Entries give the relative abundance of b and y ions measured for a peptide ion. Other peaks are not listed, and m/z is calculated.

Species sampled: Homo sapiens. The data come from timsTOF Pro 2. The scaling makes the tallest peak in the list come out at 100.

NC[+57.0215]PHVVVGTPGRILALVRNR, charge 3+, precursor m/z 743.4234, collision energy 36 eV
275.081	59	b2+
509.193	34	b4+
608.261	100	b5+
632.902	58	y11++
683.425	77	y12++
707.329	49	b6+
711.936	79	y13++
761.470	43	y14++
786.427	65	b15++
806.398	24	b7+
811.005	99	y15++
860.539	72	y16++
929.068	50	y17++
954.621	42	y8+
964.467	43	b9+
970.554	60	b18++
977.595	93	y18++
1061.520	33	b10+
1274.642	44	b12+

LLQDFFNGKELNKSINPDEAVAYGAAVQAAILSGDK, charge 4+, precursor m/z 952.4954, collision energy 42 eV
319.161	37	y3+
355.234	55	b3+
406.193	51	y4+
501.285	54	y10++
519.277	70	y5+
536.803	57	y11++
617.329	54	b5+
632.361	49	y6+
653.346	57	b11++
703.398	22	y7+
764.398	45	b6+
774.414	65	b13++
774.436	25	y8+
867.457	74	y18++
874.473	100	b15++
878.441	24	b7+
902.494	82	y9+
1001.563	50	y10+
1072.600	46	y11+
1143.637	69	y12+
1200.658	48	y13+
1222.626	32	b22++
1251.645	25	y25++
1363.722	13	y14+
1436.756	44	y28++

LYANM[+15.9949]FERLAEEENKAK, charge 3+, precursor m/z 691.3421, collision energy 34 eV
277.155	47	b2+
348.192	43	b3+
459.730	39	y8++
460.288	38	y4+
462.235	31	b4+
577.787	26	b9++
589.330	36	y5+
658.844	39	y11++
718.373	18	y6+
732.378	24	y12++
756.339	17	b6+
805.896	40	y13++
806.869	32	b13++
847.416	34	y7+
862.917	53	y14++
885.381	23	b7+
898.436	100	y15++
918.453	8	y8+
927.938	28	b15++
963.457	31	b16++
979.967	59	y16++
1031.537	19	y9+
1041.482	9	b8+
1225.603	19	b10+

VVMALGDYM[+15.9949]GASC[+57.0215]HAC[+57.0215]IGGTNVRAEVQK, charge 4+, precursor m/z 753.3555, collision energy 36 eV
275.171	32	y2+
330.185	80	b3+
401.222	53	b4+
415.248	44	y7++
571.327	62	b6+
579.815	56	y11++
636.357	47	y12++
716.372	19	y13++
751.891	25	y14++
849.417	32	b8+
900.436	77	y16++
943.952	57	y17++
955.407	41	b18++
979.470	32	y18++
1007.981	100	y19++
1044.580	30	y9+
1158.623	27	y11+
1220.544	45	y22++
1249.054	32	y23++
1271.707	46	y12+